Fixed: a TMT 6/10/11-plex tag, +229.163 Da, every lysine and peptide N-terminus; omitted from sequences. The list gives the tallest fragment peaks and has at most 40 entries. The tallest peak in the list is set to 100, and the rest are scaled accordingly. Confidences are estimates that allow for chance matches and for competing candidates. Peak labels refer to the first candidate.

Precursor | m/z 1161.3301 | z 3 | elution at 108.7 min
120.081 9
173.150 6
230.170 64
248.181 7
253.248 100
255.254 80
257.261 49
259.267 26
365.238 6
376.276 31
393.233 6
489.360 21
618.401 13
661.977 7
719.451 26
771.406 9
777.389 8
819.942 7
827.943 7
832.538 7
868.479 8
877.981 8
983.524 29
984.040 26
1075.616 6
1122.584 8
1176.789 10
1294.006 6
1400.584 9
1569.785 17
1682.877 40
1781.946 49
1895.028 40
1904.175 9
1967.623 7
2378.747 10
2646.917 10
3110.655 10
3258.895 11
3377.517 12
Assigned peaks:
* 376.276 = y1+
* 489.360 = y2+
* 618.401 = y3+
* 719.451 = y4+
* 832.538 = y5+
* 1075.616 = y7+
* 393.233 = b1+
* 868.479 = b6+
* 1569.785 = b12+
* 1682.877 = b13+
* 1781.946 = b14+
* 1895.028 = b15+
* 1122.584 = b8-NH3+
* 365.238 = a1+
* 120.081 = imm(F)
* 230.170 = intact tag
Candidates:
  YGFTAVDRPEGFLVLAIASLGNEITELK | 90%
Monoisotopic mass: 3480.9274 Da | Precursor mass error: +11.8 ppm | Explained intensity: 43% | From protein: Poly [ADP-ribose] polymerase (KIW84_074439, A0A9D4VTX5) | Species: Pisum sativum | Observed mass: 3480.968 Da | Residues whose order the peaks leave open: G2-V6, D7-F12, A16-G21, N22-E23

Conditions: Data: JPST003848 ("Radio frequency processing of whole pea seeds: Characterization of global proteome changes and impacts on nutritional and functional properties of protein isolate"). Sample species: Lathyrus oleraceus subsp. oleraceus. Sample details: material: seed protein isolate. Digestion of the proteins employed trypsin. The measurements were made on Q Exactive.